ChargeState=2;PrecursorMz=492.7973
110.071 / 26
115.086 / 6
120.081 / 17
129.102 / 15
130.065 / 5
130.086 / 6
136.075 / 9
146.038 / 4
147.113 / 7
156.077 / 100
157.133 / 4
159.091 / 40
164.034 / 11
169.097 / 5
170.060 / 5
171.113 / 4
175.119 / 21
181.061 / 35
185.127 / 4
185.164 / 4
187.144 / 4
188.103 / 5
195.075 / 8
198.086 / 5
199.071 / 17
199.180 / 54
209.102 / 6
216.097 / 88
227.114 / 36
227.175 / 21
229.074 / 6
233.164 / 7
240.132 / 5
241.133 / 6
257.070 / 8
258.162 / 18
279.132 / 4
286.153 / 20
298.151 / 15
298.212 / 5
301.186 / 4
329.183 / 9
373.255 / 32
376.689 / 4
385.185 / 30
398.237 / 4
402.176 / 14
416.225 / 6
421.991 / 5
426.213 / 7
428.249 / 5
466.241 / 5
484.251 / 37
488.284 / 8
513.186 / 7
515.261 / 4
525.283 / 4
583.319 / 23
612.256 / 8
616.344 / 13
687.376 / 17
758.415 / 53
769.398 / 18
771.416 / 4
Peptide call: IIAAGAN(deam)VVR
Confidence: firm, 99%
PTMs: deamidation on N7 | Formula: C43H77N13O13 | Mass error: +3.7 ppm | Intensity explained: 23% | Bond coverage: 6 of 9 | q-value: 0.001 | Order taken from the database: G5-A6
Fragment assignments:
110.071 / 26 (?)
115.086 / 6 (?)
120.081 / 17 (?)
129.102 / 15 (?)
130.065 / 5 (?)
130.086 / 6 (?)
136.075 / 9 (?)
146.038 / 4 (?)
147.113 / 7 (?)
156.077 / 100 (?)
157.133 / 4 (?)
159.091 / 40 (?)
164.034 / 11 (?)
169.097 / 5 (?)
170.060 / 5 (?)
171.113 / 4 (?)
175.119 / 21 (y1)
181.061 / 35 (?)
185.127 / 4 (?)
185.164 / 4 (?)
187.144 / 4 (?)
188.103 / 5 (?)
195.075 / 8 (?)
198.086 / 5 (?)
199.071 / 17 (?)
199.180 / 54 (a2)
209.102 / 6 (?)
216.097 / 88 (?)
227.114 / 36 (?)
227.175 / 21 (b2)
229.074 / 6 (?)
233.164 / 7 (?)
240.132 / 5 (?)
241.133 / 6 (?)
257.070 / 8 (?)
258.162 / 18 (?)
279.132 / 4 (?)
286.153 / 20 (?)
298.151 / 15 (?)
298.212 / 5 (b3)
301.186 / 4 (?)
329.183 / 9 (?)
373.255 / 32 (y3)
376.689 / 4 (?)
385.185 / 30 (?)
398.237 / 4 (?)
402.176 / 14 (?)
416.225 / 6 (?)
421.991 / 5 (?)
426.213 / 7 (?)
428.249 / 5 (?)
466.241 / 5 (?)
484.251 / 37 (?)
488.284 / 8 (y4)
513.186 / 7 (?)
515.261 / 4 (?)
525.283 / 4 (?)
583.319 / 23 (?)
612.256 / 8 (?)
616.344 / 13 (y6)
687.376 / 17 (y7)
758.415 / 53 (y8)
769.398 / 18 (?)
771.416 / 4 (?)

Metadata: For digestion, trypsin was used. MS/MS on Q Exactive, fragmentation by HCD.